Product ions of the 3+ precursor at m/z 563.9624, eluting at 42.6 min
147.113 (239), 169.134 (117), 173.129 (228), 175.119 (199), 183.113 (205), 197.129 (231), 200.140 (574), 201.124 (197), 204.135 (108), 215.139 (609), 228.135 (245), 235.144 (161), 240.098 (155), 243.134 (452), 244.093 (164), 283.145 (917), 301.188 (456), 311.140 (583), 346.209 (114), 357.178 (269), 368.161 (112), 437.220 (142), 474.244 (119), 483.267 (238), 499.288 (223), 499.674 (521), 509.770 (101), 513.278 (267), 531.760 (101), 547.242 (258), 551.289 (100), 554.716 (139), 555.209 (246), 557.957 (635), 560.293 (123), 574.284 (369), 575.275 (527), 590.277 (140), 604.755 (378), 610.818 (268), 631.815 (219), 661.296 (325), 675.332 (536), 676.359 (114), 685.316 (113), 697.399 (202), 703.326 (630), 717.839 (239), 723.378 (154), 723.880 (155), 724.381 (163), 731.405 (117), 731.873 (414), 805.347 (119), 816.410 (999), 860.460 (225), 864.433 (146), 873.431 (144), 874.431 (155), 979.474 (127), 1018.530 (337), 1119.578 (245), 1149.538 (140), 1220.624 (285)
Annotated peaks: y1 (147.113); y3 (346.209); y4 (483.267); y6 (697.399); y7 (860.460); y9 (1018.530); y9 2+ (509.770); y10 (1119.578); y10 2+ (560.293); y11 (1220.624); y11 2+ (610.818); y13 2+ (724.381); b2 (243.134); b3 (357.178); y10-H2O 2+ (551.289); a2 (215.139); p-H2O 3+ (557.957)
Suggested sequence: LENITTGTYTIHAQK - probable, 90%
Monoisotopic mass: 1688.8733 Da
Mass error: -4.7 ppm
Explained intensity: 26%
Bond coverage: 10 of 14
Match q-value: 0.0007

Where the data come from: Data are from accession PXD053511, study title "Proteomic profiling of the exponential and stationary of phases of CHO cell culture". Sample: Cricetulus griseus. Conditions of this sample: strain: CHO-K1GS (non-antibody producing); material: cell pellet; medium: CD FortiCHO with 4 mM L-glutamine; treatment: cycloheximide before harvest; dose: 100 µg/ml for 5 min; time: 96 h (exponential phase). The digest was prepared with trypsin. How were the spectra acquired? On Orbitrap Eclipse, using HCD.